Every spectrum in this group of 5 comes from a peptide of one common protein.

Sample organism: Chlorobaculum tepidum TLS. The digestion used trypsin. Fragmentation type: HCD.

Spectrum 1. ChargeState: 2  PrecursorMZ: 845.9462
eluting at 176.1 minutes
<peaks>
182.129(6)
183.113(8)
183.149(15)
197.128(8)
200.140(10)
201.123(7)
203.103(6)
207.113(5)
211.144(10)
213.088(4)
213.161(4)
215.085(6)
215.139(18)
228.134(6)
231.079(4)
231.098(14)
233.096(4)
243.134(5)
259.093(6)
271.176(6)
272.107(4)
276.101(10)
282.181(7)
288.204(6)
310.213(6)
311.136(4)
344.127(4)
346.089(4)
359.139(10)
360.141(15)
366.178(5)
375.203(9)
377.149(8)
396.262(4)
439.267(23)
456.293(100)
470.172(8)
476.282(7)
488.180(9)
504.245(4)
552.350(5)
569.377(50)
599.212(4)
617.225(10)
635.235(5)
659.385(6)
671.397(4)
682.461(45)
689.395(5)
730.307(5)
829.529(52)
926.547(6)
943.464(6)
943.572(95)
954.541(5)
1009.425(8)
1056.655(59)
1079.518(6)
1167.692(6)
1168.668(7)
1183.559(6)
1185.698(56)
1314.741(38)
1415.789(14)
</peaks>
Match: SGMTEELNFILPALR, 99%
Peak identities: 183.149 [internal LP-CO], 200.140 [internal LN-CO], 203.103 [internal TE-CO], 211.144 [internal LP], 213.088 [internal TE-H2O], 215.085 [internal MT-H2O], 215.139 [internal EL-CO], 228.134 [internal LN], 231.098 [internal TE], 233.096 [internal MT], 243.134 [internal EL], 259.093 [internal EE], 271.176 [y2-NH3], 276.101 [b3], 282.181 [internal LPA], 288.204 [y2], 359.139 [b4-H2O], 360.141 [internal TEE], 375.203 [internal LNF], 377.149 [b4], 439.267 [y4-NH3], 456.293 [y4], 488.180 [b5-H2O], 504.245 [internal ELNF], 552.350 [y5-NH3], 569.377 [y5], 617.225 [b6-H2O], 635.235 [b6], 682.461 [y6], 730.307 [b7-H2O], 829.529 [y7], 926.547 [y8-NH3], 943.572 [y8], 1009.425 [b9], 1056.655 [y9], 1167.692 [y10-H2O], 1168.668 [y10-NH3], 1185.698 [y10], 1314.741 [y11], 1415.789 [y12]

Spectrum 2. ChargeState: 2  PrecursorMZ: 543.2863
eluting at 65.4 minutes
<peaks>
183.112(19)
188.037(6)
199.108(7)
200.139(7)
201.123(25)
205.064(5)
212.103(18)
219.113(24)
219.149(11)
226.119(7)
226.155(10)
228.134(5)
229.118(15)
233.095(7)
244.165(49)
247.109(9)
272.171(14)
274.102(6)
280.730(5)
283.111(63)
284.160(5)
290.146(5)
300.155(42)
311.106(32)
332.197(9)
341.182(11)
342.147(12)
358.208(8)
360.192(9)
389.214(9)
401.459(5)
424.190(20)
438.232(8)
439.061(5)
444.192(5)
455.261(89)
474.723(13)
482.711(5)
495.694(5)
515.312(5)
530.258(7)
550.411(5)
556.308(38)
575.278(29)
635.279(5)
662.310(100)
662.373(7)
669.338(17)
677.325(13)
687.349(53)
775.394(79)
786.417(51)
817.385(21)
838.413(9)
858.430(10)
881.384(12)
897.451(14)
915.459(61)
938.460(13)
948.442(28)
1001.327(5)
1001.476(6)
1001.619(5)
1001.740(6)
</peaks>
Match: AVEVMTPNPK, 99%
Peak identities: 226.155 [y2-H2O], 244.165 [y2], 300.155 [b3], 341.182 [y3-NH3], 358.208 [y3], 438.232 [y4-NH3], 444.192 [internal MTPN], 455.261 [y4], 530.258 [b5], 556.308 [y5], 669.338 [y6-H2O], 687.349 [y6], 786.417 [y7], 897.451 [y8-H2O], 915.459 [y8]
Likely interfering peptide: M[+15.9949]YLSGEVDR, charge 2, m/z 543.25; its peaks: 290.146 [y2], 311.106 [b2], 389.214 [y3], 424.190 [b3], 575.278 [y5], 662.310 [y6], 775.394 [y7], 938.460 [y8]

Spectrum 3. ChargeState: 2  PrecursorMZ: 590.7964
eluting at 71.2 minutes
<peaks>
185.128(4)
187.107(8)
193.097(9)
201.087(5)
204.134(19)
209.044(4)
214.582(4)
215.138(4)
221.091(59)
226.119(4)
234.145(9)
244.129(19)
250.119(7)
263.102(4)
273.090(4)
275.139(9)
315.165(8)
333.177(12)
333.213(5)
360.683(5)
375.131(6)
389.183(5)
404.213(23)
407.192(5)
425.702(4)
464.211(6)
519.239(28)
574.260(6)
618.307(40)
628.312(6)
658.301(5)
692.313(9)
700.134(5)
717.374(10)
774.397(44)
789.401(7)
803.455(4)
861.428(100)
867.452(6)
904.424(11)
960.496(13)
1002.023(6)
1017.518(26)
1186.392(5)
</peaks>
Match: YGVSGVVDAEGK, 99%
Peak identities: 187.107 [y2-NH3], 193.097 [a2], 201.087 [internal AE], 204.134 [y2], 221.091 [b2], 226.119 [internal GVS-H2O], 244.129 [internal GVS], 315.165 [y3-H2O], 333.177 [y3], 389.183 [b4-H2O], 404.213 [y4], 407.192 [b4], 464.211 [b5], 519.239 [y5], 618.307 [y6], 717.374 [y7], 774.397 [y8], 861.428 [y9], 960.496 [y10], 1017.518 [y11]

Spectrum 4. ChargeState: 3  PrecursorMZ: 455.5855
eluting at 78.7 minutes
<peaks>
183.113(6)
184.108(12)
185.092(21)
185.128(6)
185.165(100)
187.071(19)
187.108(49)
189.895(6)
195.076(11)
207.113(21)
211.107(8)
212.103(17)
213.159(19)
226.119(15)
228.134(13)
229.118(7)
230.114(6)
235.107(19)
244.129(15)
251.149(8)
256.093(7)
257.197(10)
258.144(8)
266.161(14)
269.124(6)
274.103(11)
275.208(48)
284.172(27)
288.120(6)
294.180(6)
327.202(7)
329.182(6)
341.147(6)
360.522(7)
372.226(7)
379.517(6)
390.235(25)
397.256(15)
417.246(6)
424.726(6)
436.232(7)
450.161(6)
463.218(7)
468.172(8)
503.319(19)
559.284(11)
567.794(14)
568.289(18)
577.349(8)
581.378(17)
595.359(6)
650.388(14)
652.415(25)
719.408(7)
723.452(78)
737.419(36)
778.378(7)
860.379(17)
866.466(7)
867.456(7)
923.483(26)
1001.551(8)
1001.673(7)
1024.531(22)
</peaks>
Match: LVQTGESFLDKK, 99%
Peak identities: 185.165 [a2], 187.071 [internal GE], 187.108 [y3-NH3^2], 207.113 [internal SF-CO], 212.103 [internal QT-H2O], 213.159 [b2], 228.134 [internal VQ], 229.118 [internal LD], 230.114 [internal QT], 235.107 [internal SF], 244.129 [internal DK], 256.093 [internal GES-H2O], 257.197 [y2-H2O], 274.103 [internal GES], 275.208 [y2], 288.120 [internal TGE], 329.182 [internal VQT], 372.226 [y3-H2O], 390.235 [y3], 424.726 [y7-H2O^2], 463.218 [internal SFLD], 503.319 [y4], 567.794 [y10-H2O^2], 568.289 [y10-NH3^2], 650.388 [y5], 719.408 [y6-H2O], 737.419 [y6], 866.466 [y7], 923.483 [y8], 1024.531 [y9]

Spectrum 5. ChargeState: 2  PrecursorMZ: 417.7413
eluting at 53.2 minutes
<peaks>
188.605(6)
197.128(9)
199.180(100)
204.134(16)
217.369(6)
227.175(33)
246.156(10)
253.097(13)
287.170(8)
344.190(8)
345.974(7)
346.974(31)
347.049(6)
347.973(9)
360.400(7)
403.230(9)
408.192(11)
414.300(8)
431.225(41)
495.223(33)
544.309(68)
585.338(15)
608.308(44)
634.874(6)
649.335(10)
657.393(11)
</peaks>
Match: IIISGM[+15.9949]GK, 99%
Peak identities: 199.180 [a2], 204.134 [y2], 227.175 [b2], 287.170 [y3-CH4SO], 344.190 [y4-CH4SO], 408.192 [y4], 431.225 [y5-CH4SO], 495.223 [y5], 544.309 [y6-CH4SO], 608.308 [y6], 657.393 [y7-CH4SO]

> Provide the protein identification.
Carbohydrate isomerase, KpsF/GutQ family (CT0270, Q8KFQ2).

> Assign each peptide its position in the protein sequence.
IIISGMGK (23-30), SGMTEELNFILPALR (77-91), YGVSGVVDAEGK (208-219), LVQTGESFLDKK (232-243), AVEVMTPNPK (244-253).

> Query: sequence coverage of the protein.
They cover 57 of 299 residues (19%).